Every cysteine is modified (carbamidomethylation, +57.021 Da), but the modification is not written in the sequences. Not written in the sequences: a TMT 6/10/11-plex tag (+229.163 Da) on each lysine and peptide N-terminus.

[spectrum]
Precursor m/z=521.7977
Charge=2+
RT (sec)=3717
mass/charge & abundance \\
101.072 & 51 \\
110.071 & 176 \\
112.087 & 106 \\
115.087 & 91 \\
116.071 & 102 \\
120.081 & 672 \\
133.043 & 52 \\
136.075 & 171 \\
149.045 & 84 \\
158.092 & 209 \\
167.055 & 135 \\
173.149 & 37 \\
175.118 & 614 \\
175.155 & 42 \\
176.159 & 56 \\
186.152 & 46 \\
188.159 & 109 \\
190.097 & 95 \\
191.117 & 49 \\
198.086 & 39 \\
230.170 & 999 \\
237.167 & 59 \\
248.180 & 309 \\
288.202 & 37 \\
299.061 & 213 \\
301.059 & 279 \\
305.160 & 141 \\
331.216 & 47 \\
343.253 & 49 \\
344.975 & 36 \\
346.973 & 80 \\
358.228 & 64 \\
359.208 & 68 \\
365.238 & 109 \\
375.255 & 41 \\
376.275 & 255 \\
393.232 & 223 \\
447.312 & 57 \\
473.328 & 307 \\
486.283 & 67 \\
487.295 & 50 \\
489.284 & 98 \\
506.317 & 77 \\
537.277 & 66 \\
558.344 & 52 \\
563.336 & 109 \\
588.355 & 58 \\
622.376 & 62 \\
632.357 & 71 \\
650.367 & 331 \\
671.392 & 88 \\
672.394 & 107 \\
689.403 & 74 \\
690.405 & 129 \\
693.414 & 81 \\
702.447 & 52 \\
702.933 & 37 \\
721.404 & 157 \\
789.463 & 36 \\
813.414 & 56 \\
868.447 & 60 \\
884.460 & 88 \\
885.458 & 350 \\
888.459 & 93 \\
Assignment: YIGSAFR (98%)
Calculated mass: 1041.5810 Da
Precursor error: -0.2 ppm
Explained intensity: 48%
Backbone bonds with an ion: 6 of 6
Measured neutral mass: 1041.581 Da
Peptide ends: one end was not made by the enzyme
Order not fixed by the main ion series: none
What each peak is:
Imm-R-17	112.087
Imm-F	120.081
Imm-Y	136.075
y1-17	158.092
y1	175.118
intact tag	230.170
y2-17	305.160
a1	365.238
b1	393.232
b2	506.317
y5	537.277
b3	563.336
a4	622.376
b4-18	632.357
b4	650.367
a5	693.414
b5	721.404

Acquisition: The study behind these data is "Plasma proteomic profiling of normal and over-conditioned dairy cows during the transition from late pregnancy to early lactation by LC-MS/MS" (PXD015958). The sample was taken from Bos taurus. The sample: strain: Holstein; material: blood plasma. Peptides were generated by digestion with trypsin. Note that the instrument was Q Exactive Plus.